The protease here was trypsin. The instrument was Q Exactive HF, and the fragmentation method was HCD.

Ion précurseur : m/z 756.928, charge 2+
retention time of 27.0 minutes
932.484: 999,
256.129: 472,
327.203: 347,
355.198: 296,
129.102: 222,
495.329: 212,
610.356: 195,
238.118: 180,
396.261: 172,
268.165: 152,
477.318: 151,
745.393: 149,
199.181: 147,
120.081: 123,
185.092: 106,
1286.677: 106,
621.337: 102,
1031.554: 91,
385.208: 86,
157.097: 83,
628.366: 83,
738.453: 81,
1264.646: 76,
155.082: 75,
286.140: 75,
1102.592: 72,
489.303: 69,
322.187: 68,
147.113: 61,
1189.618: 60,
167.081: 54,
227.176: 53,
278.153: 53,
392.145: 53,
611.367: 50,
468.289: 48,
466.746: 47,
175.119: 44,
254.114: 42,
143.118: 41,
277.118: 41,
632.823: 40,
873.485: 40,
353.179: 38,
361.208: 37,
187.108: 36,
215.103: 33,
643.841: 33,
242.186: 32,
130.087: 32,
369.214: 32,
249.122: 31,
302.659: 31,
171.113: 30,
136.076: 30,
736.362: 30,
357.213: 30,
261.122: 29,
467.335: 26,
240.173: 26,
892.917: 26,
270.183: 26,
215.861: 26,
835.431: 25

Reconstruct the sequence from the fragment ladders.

The precursor at m/z 756.928 with charge 2+ has a neutral mass of 1511.841 Da.

Beginning at water plus a proton (19.018), read the y ions from the C-terminus:
y1 175.119: +156.101 = R
y2 322.187: +147.068 = F
y? 621.337: +299.150 = possibly L/I + W (order not shown)
y? 736.362: +115.025 = D
y? 835.431: +99.069 = V
y? 932.484: +97.053 = P
y? 1031.554: +99.070 = V
y? 1102.592: +71.038 = A
y? 1189.618: +87.026 = S
y? 1286.677: +97.059 = P
The whole peptide (MH+) lies 226.17 above the last y ion, matching a gap consistent with L/I + L/I

What the steps support is (226.17 Da)PSAVPVD(299.150 Da)FR; they leave the rest open.

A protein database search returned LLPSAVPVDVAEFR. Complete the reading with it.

- LL: calculated 226.168, observed 226.17
- VAE: calculated 299.148, observed 299.150
Total: 1511.835 Da calculated, 1511.841 Da from the precursor.

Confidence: 99%
Matched peaks: 932.484 = y8; 256.129 = internal PSA; 355.198 = internal PSAV; 238.118 = internal PSA-H2O; 268.165 = internal AVP; 199.181 = a2; 120.081 = F immonium; 1286.677 = y12; 621.337 = y5; 1031.554 = y9; 385.208 = internal VDVA; 286.140 = internal DVA; 1102.592 = y10; 322.187 = y2; 1189.618 = y11; 227.176 = b2; 466.746 = y8++; 175.119 = y1; 643.841 = y12++; 369.214 = internal LPSA; 736.362 = y6; 835.431 = y7